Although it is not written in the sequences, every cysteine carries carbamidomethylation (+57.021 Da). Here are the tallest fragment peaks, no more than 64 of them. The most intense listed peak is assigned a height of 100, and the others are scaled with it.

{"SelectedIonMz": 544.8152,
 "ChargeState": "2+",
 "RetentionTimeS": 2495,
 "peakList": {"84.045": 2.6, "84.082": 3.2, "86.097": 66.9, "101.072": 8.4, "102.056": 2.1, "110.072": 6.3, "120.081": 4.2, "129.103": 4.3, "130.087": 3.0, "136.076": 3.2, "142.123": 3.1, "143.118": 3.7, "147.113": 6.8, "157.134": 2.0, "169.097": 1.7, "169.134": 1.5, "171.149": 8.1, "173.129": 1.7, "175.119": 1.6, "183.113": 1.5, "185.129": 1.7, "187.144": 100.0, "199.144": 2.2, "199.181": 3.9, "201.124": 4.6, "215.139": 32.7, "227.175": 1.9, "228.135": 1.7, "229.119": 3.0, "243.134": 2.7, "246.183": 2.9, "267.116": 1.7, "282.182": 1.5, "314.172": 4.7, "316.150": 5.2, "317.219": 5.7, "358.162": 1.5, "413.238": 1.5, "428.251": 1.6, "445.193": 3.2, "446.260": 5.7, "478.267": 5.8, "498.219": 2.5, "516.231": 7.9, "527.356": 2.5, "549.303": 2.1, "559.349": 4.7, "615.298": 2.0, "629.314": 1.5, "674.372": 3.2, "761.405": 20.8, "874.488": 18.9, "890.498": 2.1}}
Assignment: TLISDIEAVK
Confidence: 0.99
Modifications: none; Chemical formula: C48H85N11O17; Theoretical neutral mass: 1087.6125 Da; Error: +3.1 ppm; Matched intensity: 80%; Bond coverage: 8 of 9; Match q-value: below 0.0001; Protein's organism: Mus musculus; Residues the ladder does not order: T1-L2
Identified fragments: 84.045 is Imm-E-H2O | 84.082 is Imm-K-NH3 | 86.097 is Imm-L/I | 102.056 is Imm-E | 129.103 is y1-H2O | 130.087 is y1-NH3 | 147.113 is y1 | 173.129 is internal IS-CO | 183.113 is internal IS-H2O | 187.144 is a2 | 199.181 is internal LI-CO | 201.124 is internal IS | 215.139 is b2 | 227.175 is internal LI | 229.119 is internal DI | 243.134 is internal IE | 246.183 is y2 | 314.172 is internal IEA | 316.150 is internal ISD | 317.219 is y3 | 358.162 is internal DIE | 413.238 is internal IEAV | 428.251 is y4-H2O | 445.193 is internal SDIE | 446.260 is y4 | 559.349 is y5 | 674.372 is y6 | 761.405 is y7 | 874.488 is y8

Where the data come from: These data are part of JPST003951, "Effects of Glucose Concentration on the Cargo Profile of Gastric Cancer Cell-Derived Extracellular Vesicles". The origin of the sample is Mus musculus. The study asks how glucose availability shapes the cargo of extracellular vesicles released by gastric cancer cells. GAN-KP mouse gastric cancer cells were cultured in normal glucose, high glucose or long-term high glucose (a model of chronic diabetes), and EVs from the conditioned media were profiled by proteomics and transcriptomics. Sample details: strain: GAN-KP gastric cancer cells; material: extracellular vesicles from conditioned medium. The digesting enzyme was trypsin. Mass spectrometer used: Q Exactive.